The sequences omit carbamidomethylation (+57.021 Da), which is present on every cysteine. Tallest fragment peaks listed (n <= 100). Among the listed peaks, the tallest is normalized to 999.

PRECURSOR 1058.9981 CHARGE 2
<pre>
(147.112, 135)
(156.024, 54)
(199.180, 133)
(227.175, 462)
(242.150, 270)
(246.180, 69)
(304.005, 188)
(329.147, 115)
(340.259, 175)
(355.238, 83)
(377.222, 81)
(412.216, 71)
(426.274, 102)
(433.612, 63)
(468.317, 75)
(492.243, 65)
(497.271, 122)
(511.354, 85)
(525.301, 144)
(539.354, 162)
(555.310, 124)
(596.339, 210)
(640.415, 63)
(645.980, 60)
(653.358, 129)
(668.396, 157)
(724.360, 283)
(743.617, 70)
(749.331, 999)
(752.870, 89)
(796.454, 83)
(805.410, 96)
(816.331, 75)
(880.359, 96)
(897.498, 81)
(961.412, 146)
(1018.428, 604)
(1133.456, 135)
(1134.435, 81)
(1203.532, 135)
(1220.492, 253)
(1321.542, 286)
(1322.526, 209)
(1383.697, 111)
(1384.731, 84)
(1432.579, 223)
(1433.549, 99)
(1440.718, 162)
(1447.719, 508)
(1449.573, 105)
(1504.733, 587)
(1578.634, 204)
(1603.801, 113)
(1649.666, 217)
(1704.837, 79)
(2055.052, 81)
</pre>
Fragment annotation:
mz,ion
749.331,y6
1018.428,y9
1447.719,b14-H2O
227.175,b2
1321.542,y12
242.150,int IQ
1220.492,y11
1432.579,y13-NH3
1649.666,y15
1578.634,y14
340.259,b3
539.354,b5
668.396,b6
961.412,y8
147.112,y1
1133.456,y10
199.180,a2
329.147,int QAE
880.359,y16-H2O^2
796.454,b7
897.498,b8
377.222,y3
816.331,y15-H2O^2
468.317,b4
246.180,y2
492.243,y4
ID: LLIQAEQTSDGPDPCDMVK
Chance of being right: 0.99
PTMs: only the fixed ones | Chemical formula: C88H145N23O33S2 | Calculated mass: 2115.9817 Da | Mass error: -0.0 ppm | Intensity explained: 60% | Bond coverage: 15 of 18 | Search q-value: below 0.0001 | From protein: Calcium voltage-gated channel auxiliary subunit alpha2delta 1 (CACNA2D1, A0AAA9TH89) | Residues whose order the peaks leave open: P12-D13, P14-C15

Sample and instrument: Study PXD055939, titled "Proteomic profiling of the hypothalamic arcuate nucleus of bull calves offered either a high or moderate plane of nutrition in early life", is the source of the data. Biological source: Bos taurus. Recorded for this sample: material: hypothalamic arcuate nucleus. Cleavage enzyme: trypsin. Which instrument and fragmentation? Q Exactive HF and HCD.